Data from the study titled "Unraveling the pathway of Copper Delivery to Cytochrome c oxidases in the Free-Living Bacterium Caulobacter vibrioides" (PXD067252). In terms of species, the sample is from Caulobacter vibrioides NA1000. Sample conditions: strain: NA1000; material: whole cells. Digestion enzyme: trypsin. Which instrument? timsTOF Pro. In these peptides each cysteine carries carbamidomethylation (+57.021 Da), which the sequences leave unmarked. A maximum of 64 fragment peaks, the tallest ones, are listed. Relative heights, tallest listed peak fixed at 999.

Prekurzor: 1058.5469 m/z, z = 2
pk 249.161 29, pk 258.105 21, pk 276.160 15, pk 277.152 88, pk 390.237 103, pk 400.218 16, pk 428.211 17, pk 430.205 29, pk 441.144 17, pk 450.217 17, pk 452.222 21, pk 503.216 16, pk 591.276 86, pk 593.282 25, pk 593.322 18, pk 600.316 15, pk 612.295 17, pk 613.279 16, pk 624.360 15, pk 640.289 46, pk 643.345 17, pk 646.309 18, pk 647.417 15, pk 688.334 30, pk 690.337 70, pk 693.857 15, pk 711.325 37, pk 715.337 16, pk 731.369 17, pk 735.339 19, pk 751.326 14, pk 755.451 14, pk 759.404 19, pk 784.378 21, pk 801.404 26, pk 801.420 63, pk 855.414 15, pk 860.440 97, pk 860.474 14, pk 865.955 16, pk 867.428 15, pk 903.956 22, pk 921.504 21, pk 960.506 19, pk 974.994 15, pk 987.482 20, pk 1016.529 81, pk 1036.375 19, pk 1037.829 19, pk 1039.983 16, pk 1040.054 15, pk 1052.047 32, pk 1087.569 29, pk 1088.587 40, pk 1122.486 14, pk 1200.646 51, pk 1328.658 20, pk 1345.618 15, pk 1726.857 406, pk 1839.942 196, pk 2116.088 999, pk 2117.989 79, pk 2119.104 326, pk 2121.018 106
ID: YLLPDQADLAGVAVVGEETR - very high, 99%
Molecular formula: C93H150N24O32
Calculated monoisotopic mass: 2115.0848 Da
Share of listed intensity explained: 65%
Measured neutral mass: 2115.079 Da
Residues whose order the peaks leave open: Y1-L2, P4-Q6, G11-V12, A13-V14, G16-E18, T19-R20
Assignments:
249.16  a2
276.16  y2
277.15  b2
390.24  b3
428.21  internal QADL
591.28  y5
640.29  internal PDQADL
690.34  y6
693.86  y14++
784.38  b7-NH3
801.42  b7
855.41  y17-NH3++
860.44  y8
1016.53  y10
1087.57  y11
1200.65  y12
1726.86  y17
1839.94  y18
2116.09  precursor